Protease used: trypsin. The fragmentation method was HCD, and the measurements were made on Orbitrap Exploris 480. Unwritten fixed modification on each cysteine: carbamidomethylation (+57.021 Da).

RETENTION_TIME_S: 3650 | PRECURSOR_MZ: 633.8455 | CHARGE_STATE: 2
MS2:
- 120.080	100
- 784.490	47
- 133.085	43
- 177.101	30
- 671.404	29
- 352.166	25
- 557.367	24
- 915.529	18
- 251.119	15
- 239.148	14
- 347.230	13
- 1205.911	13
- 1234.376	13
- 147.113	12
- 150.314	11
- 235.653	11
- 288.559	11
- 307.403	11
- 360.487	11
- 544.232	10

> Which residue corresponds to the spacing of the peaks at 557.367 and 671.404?
Observed 114.037, residue mass 114.043, matched to asparagine (N).

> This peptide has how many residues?
Residues: 11.

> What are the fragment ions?
147.113: y1
347.230: y3
557.367: y5
671.404: y6
784.490: y7
915.529: y8
352.166: b3
177.101: a2
120.080: imm(F)

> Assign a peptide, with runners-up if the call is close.
* GFFMINPISLK - 0.90

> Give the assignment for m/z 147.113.
The ion y1 accounts for m/z 147.113: the last residue (K), charge 1+.

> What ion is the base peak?
At m/z 120.080: imm(F), corresponding to the immonium ion of phenylalanine.

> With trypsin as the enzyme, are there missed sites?
No missed cleavages.

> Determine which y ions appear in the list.
y1, y3, y5, y6, y7 and y8.